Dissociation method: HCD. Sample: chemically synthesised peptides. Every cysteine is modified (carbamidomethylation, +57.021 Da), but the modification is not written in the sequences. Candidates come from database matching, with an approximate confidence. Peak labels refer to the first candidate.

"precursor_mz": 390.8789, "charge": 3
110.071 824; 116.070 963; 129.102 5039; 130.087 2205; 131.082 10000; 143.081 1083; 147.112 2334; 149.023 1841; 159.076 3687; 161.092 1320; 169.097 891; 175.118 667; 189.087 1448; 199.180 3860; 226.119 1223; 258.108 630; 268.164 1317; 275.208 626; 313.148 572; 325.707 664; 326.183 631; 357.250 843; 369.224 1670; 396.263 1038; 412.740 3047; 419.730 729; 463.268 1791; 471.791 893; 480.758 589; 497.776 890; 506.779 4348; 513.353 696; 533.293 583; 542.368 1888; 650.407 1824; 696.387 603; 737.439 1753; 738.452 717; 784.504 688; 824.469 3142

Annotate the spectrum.
147.11 is y1 +K; 357.25 is y3 +PI; 513.35 is y4 +R; 650.41 is y5 +H; 325.71 is y5++; 737.44 is y6 +S; 369.22 is y6++; 824.47 is y7 +S; 412.74 is y7++; 463.27 is y8++ +T; 506.78 is y9++ +S; 159.08 is b2 +SA; 129.10 is y1-H2O; 130.09 is y1-NH3; 497.78 is y9-H2O++; 533.29 is y10-H2O++; 131.08 is a2; 161.09 is ST-CO internal; 189.09 is ST internal; 110.07 is imm. H

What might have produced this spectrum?
1) SASTSSHRPIK 99%

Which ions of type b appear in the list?
b2.

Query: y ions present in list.
y1, y3, y4, y5, y6, y7, y8 and y9.

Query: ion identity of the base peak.
Ion a2 is the peak at m/z 131.082: the first 2 residues (SA), charge 1+, minus CO.